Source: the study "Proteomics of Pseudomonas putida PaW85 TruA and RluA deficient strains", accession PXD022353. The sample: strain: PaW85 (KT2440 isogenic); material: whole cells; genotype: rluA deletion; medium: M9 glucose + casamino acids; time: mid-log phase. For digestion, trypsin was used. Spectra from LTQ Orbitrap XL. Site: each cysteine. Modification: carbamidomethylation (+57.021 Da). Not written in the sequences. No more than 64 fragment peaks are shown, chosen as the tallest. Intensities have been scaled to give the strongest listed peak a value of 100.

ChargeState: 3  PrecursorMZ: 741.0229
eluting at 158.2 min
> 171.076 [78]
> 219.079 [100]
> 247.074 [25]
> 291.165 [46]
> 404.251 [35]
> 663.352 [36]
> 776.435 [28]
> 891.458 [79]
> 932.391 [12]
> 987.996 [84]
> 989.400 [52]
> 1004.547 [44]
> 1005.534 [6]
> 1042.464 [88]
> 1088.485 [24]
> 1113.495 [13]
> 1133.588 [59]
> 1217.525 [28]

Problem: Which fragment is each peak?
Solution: 291.165: y3 | 404.251: y4 | 663.352: y6 | 776.435: y7 | 891.458: y8 | 1004.547: y9 | 1133.588: y10 | 987.996: y18++ | 247.074: b2 | 932.391: b8 | 989.400: b9 | 1088.485: b10 | 1217.525: b11 | 219.079: a2

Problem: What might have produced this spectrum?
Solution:
1) DMSANREQGVEIDLCVIGSK | near certain

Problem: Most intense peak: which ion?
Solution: Peak at m/z 219.079, assigned a2: the first 2 residues (DM), charge 1+, minus CO.